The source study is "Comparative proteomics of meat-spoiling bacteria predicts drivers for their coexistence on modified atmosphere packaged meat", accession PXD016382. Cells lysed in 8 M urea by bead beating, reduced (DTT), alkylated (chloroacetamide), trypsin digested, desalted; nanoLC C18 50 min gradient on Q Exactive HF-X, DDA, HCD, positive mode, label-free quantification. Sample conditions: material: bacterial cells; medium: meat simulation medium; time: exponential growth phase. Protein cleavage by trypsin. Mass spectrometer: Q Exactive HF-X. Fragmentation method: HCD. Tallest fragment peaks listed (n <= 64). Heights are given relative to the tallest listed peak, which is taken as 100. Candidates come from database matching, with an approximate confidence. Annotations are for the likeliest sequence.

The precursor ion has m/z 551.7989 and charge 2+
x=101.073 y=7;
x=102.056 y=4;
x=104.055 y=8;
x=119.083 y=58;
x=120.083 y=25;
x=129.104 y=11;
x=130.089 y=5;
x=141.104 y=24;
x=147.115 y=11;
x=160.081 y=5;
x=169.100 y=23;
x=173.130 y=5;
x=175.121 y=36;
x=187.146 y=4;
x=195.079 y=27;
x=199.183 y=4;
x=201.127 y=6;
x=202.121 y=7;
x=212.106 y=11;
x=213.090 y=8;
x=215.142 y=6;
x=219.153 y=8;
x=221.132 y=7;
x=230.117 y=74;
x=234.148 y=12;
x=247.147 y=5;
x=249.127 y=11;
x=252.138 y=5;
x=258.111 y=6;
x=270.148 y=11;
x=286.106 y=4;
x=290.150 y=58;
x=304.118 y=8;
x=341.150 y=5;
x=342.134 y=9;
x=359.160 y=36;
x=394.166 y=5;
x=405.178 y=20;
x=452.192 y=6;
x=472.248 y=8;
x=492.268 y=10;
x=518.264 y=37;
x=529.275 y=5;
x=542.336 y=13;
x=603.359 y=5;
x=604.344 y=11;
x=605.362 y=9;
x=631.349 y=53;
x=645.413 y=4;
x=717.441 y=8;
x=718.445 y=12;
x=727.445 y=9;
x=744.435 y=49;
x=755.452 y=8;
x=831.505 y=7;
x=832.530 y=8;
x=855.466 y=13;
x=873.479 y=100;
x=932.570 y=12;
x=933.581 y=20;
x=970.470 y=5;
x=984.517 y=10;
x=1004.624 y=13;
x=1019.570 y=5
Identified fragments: 175.121 [y1], 290.150 [y2], 405.178 [y3], 518.264 [y4], 631.349 [y5], 744.435 [y6], 873.479 [y7], 230.117 [b2], 359.160 [b3], 472.248 [b4], 855.466 [y7-H2O], 984.517 [y8-NH3], 492.268 [y8-H2O 2+], 212.106 [b2-H2O], 213.090 [b2-NH3], 341.150 [b3-H2O], 342.134 [b3-NH3], 202.121 [a2], 258.111 [QE internal], 101.073 [imm(Q)], 102.056 [imm(E)]
Leading candidate: TQELLIDDR - near certain, 99%
PTMs: none; Mass error: +15.1 ppm; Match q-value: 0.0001; Order not shown by the fragments: T1-Q2